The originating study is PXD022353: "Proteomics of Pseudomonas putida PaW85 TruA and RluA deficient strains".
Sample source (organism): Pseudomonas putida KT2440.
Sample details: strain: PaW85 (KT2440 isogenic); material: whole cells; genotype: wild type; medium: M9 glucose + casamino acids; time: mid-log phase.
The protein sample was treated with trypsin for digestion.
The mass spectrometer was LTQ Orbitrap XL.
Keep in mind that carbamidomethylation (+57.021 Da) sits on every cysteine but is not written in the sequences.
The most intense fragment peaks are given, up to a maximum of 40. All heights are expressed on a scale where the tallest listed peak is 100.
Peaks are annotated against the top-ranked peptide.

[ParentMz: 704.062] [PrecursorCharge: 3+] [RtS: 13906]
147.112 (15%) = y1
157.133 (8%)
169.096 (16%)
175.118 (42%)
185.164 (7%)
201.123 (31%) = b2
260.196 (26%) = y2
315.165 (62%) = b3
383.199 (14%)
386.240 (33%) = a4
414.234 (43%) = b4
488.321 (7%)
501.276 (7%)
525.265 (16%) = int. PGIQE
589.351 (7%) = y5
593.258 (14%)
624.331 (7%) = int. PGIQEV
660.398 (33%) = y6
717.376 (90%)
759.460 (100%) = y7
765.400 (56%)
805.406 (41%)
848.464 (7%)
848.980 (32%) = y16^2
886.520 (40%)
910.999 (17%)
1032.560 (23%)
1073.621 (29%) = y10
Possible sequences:
#1 LSNVPGIQEVNSIVALSEIK (confidence 90%)
Modified residues: none | Elemental formula: C93H160N24O31 | Monoisotopic mass: 2109.1681 Da | Explained intensity: 53% | Bonds covered: 9 of 19 | Source protein: Transcriptional regulator (AsnC/Lrp family) (PP_5188, Q88CJ3) | Organism: Pseudomonas putida | Stretches of unproven order: L1-S2, P5-V10, N11-I13, L16-E18